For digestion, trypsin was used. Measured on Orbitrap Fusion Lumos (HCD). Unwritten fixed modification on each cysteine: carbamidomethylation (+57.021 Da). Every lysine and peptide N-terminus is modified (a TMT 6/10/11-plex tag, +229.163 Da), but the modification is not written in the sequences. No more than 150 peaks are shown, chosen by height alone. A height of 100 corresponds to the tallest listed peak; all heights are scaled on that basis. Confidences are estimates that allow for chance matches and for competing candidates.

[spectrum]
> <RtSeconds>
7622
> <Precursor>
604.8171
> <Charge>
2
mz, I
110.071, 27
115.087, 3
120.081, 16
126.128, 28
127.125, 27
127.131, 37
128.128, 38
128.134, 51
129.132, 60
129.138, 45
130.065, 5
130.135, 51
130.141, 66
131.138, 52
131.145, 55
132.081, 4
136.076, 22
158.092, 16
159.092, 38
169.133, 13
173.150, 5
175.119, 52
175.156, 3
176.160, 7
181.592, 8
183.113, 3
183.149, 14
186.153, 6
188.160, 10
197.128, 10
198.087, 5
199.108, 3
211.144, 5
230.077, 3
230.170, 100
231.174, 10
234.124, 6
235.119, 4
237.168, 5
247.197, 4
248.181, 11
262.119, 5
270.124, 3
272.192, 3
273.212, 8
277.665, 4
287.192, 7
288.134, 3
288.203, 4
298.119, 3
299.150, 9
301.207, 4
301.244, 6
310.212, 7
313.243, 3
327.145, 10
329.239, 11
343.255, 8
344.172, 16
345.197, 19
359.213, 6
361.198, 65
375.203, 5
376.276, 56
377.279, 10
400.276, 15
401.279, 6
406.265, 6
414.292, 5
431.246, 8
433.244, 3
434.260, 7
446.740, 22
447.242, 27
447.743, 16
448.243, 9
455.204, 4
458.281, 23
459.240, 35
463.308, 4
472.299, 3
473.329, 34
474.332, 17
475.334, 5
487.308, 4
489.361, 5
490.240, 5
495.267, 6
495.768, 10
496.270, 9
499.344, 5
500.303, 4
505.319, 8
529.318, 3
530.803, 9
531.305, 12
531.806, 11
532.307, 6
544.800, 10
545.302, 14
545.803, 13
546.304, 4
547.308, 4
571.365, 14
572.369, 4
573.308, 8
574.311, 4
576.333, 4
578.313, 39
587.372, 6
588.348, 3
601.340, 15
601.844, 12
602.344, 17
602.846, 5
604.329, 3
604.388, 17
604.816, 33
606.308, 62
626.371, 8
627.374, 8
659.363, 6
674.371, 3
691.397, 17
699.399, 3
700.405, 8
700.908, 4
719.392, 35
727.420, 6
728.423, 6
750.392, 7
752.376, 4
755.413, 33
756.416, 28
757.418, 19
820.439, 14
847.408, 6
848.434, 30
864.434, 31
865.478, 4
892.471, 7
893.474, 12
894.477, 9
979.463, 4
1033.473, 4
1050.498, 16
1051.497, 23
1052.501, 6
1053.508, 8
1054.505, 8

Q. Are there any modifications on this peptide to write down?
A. No, none.

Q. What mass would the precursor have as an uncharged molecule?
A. 1207.620 Da = 2 × (m/z − 1.00728).

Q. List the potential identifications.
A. DNFLEWR (95%)

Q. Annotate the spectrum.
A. [(230.170, "whole tag"), (130.141, "reporter ion"), (361.198, "y2"), (129.132, "reporter ion"), (131.145, "reporter ion"), (131.138, "reporter ion"), (175.119, "y1"), (128.134, "reporter ion"), (130.135, "reporter ion"), (129.138, "reporter ion"), (578.313, "a3"), (128.128, "reporter ion"), (159.092, "imm. W"), (127.131, "reporter ion"), (719.392, "b4"), (459.240, "b2"), (604.816, "parent^2+"), (864.434, "y6"), (848.434, "b5"), (126.128, "reporter ion"), (127.125, "reporter ion"), (345.197, "b1"), (691.397, "a4"), (120.081, "imm. F"), (344.172, "y2-NH3"), (158.092, "y1-NH3"), (820.439, "a5"), (231.174, "whole tag isotope"), (431.246, "a2"), (750.392, "y5"), (847.408, "y6-NH3"), (375.203, "internal NFL"), (490.240, "y3")]
Likely co-fragmented peptide: VAPEEHPVLLTEAPLNPK [z=4] - y1 376.276, b2 400.276, y2 473.329, y3 587.372, b4 626.371, b5 755.413, b6 892.471